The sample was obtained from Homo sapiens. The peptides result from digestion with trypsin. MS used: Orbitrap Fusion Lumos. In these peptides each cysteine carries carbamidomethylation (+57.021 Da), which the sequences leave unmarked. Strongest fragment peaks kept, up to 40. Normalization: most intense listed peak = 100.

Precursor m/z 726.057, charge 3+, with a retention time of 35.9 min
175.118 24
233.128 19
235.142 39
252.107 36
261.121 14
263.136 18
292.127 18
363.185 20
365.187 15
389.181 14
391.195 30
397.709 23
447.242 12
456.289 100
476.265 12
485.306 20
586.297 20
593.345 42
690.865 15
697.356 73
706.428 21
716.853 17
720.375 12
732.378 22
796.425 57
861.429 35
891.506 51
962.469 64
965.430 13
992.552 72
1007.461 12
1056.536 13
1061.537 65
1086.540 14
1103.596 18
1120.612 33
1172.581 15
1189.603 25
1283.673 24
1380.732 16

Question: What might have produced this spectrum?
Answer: KREPADVPYQTGQLHPAIR, near certain

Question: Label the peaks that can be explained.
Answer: y1 at 175.12 | PY-28 internal at 233.13 | PY internal at 261.12 | YQ internal at 292.13 | PYQ internal at 389.18 | b8^2+ at 447.24 | y4 at 456.29 | y5 at 593.35 | y12^2+ at 690.87 | b6 at 697.36 | y6 at 706.43 | prec-17^3+ at 720.38 | b7 at 796.43 | y8 at 891.51 | y9 at 992.55 | b9 at 1056.54 | y10-17 at 1103.60 | y10 at 1120.61 | y11 at 1283.67 | y12 at 1380.73
Further peaks fit a co-eluting peptide: VYQVTEQQISEK (2+), giving b2 at 263.14 | y3 at 363.19 | b3 at 391.20 | y4 at 476.27 | y6 at 732.38 | y7 at 861.43 | y8 at 962.47 | y9 at 1061.54